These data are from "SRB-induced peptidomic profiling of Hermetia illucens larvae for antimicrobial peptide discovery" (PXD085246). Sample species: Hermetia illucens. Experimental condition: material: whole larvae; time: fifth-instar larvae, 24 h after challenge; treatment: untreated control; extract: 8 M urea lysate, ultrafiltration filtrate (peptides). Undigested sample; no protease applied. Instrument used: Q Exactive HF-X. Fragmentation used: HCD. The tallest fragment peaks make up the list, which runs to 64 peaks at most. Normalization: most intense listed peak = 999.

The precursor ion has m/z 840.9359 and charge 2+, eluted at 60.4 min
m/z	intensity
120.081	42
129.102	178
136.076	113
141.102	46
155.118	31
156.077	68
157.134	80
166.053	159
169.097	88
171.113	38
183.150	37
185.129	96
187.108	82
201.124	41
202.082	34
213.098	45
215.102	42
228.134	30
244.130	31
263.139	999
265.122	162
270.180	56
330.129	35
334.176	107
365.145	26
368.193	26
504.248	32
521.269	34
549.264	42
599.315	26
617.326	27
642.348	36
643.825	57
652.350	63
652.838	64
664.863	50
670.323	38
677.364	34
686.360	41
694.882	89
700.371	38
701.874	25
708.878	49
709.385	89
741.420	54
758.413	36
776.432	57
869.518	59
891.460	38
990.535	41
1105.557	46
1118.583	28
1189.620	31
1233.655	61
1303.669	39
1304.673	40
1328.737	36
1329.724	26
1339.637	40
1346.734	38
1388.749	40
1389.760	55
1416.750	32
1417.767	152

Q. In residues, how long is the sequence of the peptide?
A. Residues: 14.

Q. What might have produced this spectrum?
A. DVDIRKDLYANIVM[Oxidation], probability 99%

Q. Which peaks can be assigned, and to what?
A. 136.08 (immonium Y), 166.05 (y_1), 187.11 (a_2), 201.12 (y_2-CH4SO), 215.10 (b_2), 265.12 (y_2), 330.13 (b_3), 599.32 (b_5), 643.83 (b_11-NH3 2+), 700.37 (b_12-NH3 2+), 708.88 (b_12 2+), 758.41 (b_13 2+), 1118.58 (b_9), 1189.62 (b_10), 1303.67 (b_11), 1304.67 (b_11 isotope), 1388.75 (a_12), 1389.76 (a_12 isotope), 1416.75 (b_12)